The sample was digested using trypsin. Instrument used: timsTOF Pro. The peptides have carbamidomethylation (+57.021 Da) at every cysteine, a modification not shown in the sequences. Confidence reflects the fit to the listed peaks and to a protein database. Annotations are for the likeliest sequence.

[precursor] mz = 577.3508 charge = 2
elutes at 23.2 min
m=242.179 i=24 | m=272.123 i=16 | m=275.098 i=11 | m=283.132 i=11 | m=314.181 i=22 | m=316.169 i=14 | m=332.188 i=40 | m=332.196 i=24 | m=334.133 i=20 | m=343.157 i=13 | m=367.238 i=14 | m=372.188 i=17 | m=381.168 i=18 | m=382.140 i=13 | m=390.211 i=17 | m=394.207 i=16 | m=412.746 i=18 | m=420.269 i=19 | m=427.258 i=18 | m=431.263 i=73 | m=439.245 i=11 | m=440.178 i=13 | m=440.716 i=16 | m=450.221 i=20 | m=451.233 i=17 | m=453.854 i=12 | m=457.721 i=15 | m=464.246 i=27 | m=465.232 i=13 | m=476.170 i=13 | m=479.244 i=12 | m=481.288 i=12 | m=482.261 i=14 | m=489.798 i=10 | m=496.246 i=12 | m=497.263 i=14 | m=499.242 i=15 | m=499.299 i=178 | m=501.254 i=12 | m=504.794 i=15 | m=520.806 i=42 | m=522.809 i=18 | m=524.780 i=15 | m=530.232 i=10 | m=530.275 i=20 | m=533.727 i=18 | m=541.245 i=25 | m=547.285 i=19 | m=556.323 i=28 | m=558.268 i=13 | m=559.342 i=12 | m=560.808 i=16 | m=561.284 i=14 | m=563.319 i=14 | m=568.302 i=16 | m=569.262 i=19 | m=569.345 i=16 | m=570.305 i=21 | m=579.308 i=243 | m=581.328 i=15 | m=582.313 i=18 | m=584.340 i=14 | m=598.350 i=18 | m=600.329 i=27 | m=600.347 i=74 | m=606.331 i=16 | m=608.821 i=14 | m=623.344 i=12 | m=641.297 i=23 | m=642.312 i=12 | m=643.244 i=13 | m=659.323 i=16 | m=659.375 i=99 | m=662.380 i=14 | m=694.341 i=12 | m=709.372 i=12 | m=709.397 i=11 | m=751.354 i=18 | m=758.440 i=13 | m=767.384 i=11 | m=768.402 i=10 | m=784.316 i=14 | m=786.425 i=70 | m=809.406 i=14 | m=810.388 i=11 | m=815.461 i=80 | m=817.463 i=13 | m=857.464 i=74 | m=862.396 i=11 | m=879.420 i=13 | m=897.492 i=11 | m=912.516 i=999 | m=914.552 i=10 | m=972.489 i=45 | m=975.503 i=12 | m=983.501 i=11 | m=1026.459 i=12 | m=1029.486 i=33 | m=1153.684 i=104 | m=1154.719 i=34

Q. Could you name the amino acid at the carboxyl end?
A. That is lysine (K).

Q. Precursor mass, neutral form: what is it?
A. 1152.687 Da. Working: subtract the proton mass 1.00728 from the m/z, then multiply by 2.

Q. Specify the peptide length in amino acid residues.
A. Its length is 11 residues.

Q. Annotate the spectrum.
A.
- y3 +QGK, 332.196
- y4 +V, 431.263
- y6 +LD, 659.375
- y7 +V, 758.440
- y8 +G, 815.461
- y9 +P, 912.516
- y10++ +K, 520.806
- y3-H2O, 314.181
- VLDV internal, 427.258
- PGVLD internal, 482.261
- PGVLDV internal, 581.328

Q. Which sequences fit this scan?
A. LKPGVLDVQGK, 0.99

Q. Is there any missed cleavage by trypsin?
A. Zero missed sites.

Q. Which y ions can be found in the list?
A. y3, y4, y6, y7, y8, y9 and y10.

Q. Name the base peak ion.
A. Peak m/z 912.516 -> y9: the last 9 residues (PGVLDVQGK), charge 1+.